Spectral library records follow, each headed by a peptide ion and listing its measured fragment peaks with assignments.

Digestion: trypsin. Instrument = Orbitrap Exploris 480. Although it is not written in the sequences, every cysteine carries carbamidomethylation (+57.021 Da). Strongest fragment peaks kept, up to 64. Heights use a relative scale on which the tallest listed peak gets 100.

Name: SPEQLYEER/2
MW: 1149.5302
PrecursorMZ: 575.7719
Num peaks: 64
110.071 9
120.081 2
129.066 3
129.102 8
130.086 2
136.076 7 Imm-Y
147.113 3
157.097 36 a2
159.091 2
175.119 17 y1
185.092 25 b2
199.108 11 int PE-CO
227.103 15 int PE
240.098 5 int EQ-H2O
242.150 2 int QL
258.109 4 int EQ
258.124 2
278.113 2
293.114 2 int YE
296.124 10 b3-H2O
296.150 9
304.162 23 y2
314.135 12 b3
317.129 2
324.146 13
331.161 6
333.155 2
340.126 2
353.182 3
355.161 14 int PEQ
377.172 2
395.183 2
424.181 2 b4-H2O
425.165 2 b4-NH3
433.204 16 y3
442.193 11 b4
468.246 3 int PEQL
477.184 3
487.250 2
523.252 4 y8-H2O^2+
527.282 4 a5
555.280 3 b5
558.248 2
573.263 3
579.238 4 y4-NH3
596.267 67 y4
692.325 3 y5-NH3
709.351 78 y5
715.409 3
795.326 2
802.376 1
807.348 3
819.398 13 y6-H2O
820.385 29 y6-NH3
829.380 2 b7-H2O
837.409 88 y6
931.414 12
948.441 20 y7-H2O
949.428 3 y7-NH3
966.452 100 y7
976.434 4 b8
1023.513 2
1046.481 17 y8-NH3
1063.505 45 y8
Certainty: 0.99